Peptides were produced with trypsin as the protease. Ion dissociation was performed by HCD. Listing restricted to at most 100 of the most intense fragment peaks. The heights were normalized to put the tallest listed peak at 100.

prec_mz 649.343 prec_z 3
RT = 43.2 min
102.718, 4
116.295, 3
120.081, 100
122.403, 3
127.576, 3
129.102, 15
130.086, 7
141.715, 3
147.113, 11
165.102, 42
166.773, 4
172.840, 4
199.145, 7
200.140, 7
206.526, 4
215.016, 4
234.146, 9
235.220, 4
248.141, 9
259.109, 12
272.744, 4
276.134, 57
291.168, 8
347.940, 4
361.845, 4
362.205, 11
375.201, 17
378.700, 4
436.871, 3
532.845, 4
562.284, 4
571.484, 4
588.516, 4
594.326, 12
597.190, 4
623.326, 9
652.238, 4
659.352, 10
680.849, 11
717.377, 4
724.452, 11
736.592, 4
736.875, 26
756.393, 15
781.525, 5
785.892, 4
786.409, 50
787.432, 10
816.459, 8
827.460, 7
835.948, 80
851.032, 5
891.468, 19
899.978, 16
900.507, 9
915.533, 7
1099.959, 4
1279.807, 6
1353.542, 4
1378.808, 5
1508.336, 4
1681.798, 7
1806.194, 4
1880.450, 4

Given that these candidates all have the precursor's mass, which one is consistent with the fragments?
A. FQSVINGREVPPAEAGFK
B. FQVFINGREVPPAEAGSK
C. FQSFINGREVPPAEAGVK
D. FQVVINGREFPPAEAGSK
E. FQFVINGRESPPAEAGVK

Answer: D (FQVVINGREFPPAEAGSK). Tally of matched b and y ions: 4 for A, 12 for B, 5 for C, 14 for D and 4 for E.

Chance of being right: 99%
Annotated peaks: 120.081 is Imm-F | 129.102 is y1-H2O | 130.086 is y1-NH3 | 147.113 is y1 | 199.145 is int(VV) | 234.146 is y2 | 248.141 is a2 | 259.109 is b2-NH3 | 276.134 is b2 | 291.168 is y3 | 362.205 is y4 | 375.201 is b3 | 378.700 is y8++ | 562.284 is y6 | 623.326 is y12++ | 736.875 is y14++ | 756.393 is y8 | 786.409 is y15++ | 835.948 is y16++ | 891.468 is b17-H2O++ | 899.978 is y17++